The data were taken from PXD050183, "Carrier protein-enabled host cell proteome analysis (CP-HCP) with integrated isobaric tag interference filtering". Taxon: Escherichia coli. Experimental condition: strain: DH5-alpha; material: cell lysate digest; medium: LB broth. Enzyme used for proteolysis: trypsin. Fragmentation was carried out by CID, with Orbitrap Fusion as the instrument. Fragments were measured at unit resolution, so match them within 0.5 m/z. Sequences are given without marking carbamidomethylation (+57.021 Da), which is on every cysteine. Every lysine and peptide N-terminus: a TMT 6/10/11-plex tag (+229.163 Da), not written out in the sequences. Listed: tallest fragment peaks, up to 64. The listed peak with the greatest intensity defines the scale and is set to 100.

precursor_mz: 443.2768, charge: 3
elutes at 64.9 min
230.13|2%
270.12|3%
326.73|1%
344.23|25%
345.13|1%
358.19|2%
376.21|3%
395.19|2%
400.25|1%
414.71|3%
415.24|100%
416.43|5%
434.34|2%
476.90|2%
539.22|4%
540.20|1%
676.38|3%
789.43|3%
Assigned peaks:
270.12	y2(2+)
376.21	y1
395.19	b5(2+)
476.90	b6(2+)
539.22	y2
540.20	y2+i
676.38	b4
789.43	b5
Peptide candidates:
#1 LEFGLYK (confidence 90%)
Monoisotopic mass: 1326.7953 Da
Matched intensity: 12%
Backbone bonds with an ion: 3 of 6
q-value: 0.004
Taxon: Escherichia coli
Residues whose order the peaks leave open: L1-G4